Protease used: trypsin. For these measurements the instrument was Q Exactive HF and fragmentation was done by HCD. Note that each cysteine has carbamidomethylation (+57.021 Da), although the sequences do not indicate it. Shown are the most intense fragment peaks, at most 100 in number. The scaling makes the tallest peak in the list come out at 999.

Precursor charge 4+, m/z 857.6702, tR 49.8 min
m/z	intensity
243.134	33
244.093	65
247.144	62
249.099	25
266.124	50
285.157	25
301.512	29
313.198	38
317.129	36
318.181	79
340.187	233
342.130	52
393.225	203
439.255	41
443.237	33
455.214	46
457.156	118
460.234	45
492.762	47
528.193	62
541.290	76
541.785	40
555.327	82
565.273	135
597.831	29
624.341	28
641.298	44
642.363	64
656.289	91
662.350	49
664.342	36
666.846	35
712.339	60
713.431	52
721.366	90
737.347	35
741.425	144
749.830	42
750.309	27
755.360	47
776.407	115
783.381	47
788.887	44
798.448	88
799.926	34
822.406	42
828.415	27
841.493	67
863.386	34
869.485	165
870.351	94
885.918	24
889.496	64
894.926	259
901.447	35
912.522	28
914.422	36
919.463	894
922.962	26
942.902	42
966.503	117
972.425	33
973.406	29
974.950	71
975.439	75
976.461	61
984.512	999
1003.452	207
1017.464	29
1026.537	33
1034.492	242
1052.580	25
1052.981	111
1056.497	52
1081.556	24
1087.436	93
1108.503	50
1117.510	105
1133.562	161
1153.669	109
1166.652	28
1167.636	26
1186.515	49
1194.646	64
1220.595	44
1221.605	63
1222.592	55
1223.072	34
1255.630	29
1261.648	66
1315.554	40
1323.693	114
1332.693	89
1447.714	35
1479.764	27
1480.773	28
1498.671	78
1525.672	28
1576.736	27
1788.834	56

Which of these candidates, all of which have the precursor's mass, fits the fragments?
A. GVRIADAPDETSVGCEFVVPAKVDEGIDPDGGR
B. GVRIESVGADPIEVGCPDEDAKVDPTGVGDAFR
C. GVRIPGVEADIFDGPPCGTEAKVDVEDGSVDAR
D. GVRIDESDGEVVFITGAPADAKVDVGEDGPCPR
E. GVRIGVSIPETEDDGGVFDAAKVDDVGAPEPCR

B, GVRIESVGADPIEVGCPDEDAKVDPTGVGDAFR. Totals of matched b and y ions: 2 for A, 37 for B, 3 for C, 3 for D and 2 for E.

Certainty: almost certain, 99%
Ions assigned:
| m/z | ion |
|---|---|
| 393.23 | y3 |
| 565.27 | y5 |
| 664.34 | y6 |
| 721.37 | y7 |
| 822.41 | y8 |
| 919.46 | y9 |
| 460.23 | y9++ |
| 1034.49 | y10 |
| 1133.56 | y11 |
| 1261.65 | y12 |
| 1332.69 | y13 |
| 666.85 | y13++ |
| 1447.71 | y14 |
| 1576.74 | y15 |
| 788.89 | y15++ |
| 1788.83 | y17 |
| 894.93 | y17++ |
| 974.95 | y18++ |
| 1003.45 | y19++ |
| 1052.98 | y20++ |
| 1117.51 | y21++ |
| 1222.59 | y23++ |
| 313.20 | b3 |
| 555.33 | b5 |
| 642.36 | b6 |
| 741.43 | b7 |
| 798.45 | b8 |
| 869.49 | b9 |
| 984.51 | b10 |
| 492.76 | b10++ |
| 1081.56 | b11 |
| 541.29 | b11++ |
| 1194.65 | b12 |
| 597.83 | b12++ |
| 1323.69 | b13 |
| 662.35 | b13++ |
| 1479.76 | b15 |
| 901.45 | y9-H2O |
| 1017.46 | y10-NH3 |
| 885.92 | y17-H2O++ |
| 1108.50 | y21-H2O++ |
| 624.34 | b6-H2O |
| 966.50 | b10-H2O |
| 713.43 | a7 |
| 841.49 | a9 |
| 1166.65 | a12 |
| 243.13 | int(IE) |
| 244.09 | int(GAD) |
| 317.13 | int(VGC) |
| 340.19 | int(PIE) |
| 342.13 | int(PDE) |
| 439.26 | int(PIEV) |
| 455.21 | int(DPIE) |
| 457.16 | int(PDED) |
| 528.19 | int(PDEDA) |
| 656.29 | int(PDEDAK) |
| 1480.77 | b15 isotope |